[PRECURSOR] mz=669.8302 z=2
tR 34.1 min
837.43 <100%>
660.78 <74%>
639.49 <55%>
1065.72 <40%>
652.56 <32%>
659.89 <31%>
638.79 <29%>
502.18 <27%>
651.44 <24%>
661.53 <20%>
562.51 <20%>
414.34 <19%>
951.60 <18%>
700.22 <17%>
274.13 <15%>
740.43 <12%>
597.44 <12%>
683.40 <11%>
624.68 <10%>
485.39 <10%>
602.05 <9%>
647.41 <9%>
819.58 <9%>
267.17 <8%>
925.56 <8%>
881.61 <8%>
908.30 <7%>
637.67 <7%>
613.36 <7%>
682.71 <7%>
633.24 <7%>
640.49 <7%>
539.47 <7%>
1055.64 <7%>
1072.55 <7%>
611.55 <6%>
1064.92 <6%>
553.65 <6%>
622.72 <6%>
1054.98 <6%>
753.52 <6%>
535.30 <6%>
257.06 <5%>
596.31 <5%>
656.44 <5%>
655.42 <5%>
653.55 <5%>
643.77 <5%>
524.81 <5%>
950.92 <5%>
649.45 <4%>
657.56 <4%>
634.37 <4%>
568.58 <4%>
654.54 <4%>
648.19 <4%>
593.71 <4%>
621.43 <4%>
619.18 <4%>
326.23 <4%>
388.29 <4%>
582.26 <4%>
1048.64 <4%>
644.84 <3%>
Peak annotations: y3+ at 267.17, b2+ at 274.13, b3+ at 388.29, y4+ at 414.34, b4-NH3+ at 485.39, b4+ at 502.18, b5-NH3+ at 582.26, y11++ at 613.36, y6+ at 639.49, y6+ isotope at 640.49, p-H2O++ at 660.78, b6-NH3+ at 683.40, b6+ at 700.22, y7+ at 740.43, y8-H2O+ at 819.58, y8+ at 837.43, b8+ at 925.56, y9+ at 951.60, y10+ at 1065.72, b9+ at 1072.55
Peptide matches:
1) LC[+57.0215]NNPTPQFGGK[+6.0201], probability 99%
Modified residues: carbamidomethylation on C2 and a heavy SILAC label on K12
Monoisotopic mass: 1337.6493 Da
Explained intensity: 55%
Protein: Thrombospondin-1 (Thbs1, P35441)
Organism: Mus musculus
Neutral mass: 1337.646 Da
Order taken from the database: P7-Q8, G10-K12

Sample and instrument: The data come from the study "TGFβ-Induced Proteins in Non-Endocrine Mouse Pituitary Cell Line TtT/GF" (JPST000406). The sample was sourced from Mus musculus. Conditions of this sample: strain: TtT/GF; material: cultured cells; silac mix: vehicle (light) and TGFβ (heavy); fraction: fraction 23. Peptides were produced with trypsin as the protease. Instrument: LTQ Orbitrap. Fragment m/z values are accurate only to about 0.5.